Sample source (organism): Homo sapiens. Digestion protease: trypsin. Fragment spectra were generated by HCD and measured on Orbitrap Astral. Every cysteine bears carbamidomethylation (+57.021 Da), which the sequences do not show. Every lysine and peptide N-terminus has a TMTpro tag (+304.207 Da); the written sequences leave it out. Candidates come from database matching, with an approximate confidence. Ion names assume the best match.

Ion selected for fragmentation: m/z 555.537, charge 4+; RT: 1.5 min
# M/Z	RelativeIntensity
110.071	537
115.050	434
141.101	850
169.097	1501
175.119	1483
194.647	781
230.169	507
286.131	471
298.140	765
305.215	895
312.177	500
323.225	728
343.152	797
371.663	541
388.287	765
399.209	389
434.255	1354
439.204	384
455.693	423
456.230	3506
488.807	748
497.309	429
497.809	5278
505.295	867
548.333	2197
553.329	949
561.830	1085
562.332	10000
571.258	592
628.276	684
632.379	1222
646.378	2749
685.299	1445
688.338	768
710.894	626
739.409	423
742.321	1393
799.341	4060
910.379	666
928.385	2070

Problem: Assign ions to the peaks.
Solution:
175.119 y1 +R
312.177 y2 +H
399.209 y3 +S
456.230 y4 +G
571.258 y5 +D
286.131 y5 2+
628.276 y6 +G
685.299 y7 +G
343.152 y7 2+
742.321 y8 +G
371.663 y8 2+
799.341 y9 +G
928.385 y10 +E
434.255 b1 +E
505.295 b2 +A
497.809 b4 2+ +GK
562.332 b5 2+ +E
646.378 b7 2+ +PA
710.894 b8 2+ +E
739.409 b9 2+ +G
439.204 y4-NH3
910.379 y10-H2O
455.693 y10-H2O 2+
488.807 b4-H2O 2+
553.329 b5-H2O 2+
115.050 int. GG
141.101 int. PA-CO
169.097 int. PA
298.140 int. EPA
110.071 Imm-H
305.215 whole tag

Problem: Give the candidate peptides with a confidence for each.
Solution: EAGKEPAEGGGGDGSHR - very high

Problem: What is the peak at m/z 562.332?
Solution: m/z 562.332 = b5 2+; the first 5 residues (EAGKE), charge 2+.

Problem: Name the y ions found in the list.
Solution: y1, y2, y3, y4, y5, y6, y7, y8, y9 and y10.

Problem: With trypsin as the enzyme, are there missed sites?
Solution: The peptide has 1, after K4.

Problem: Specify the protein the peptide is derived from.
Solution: Synaptic vesicle membrane protein VAT-1 homolog-like (VAT1L, Q9HCJ6), residues 19 to 35.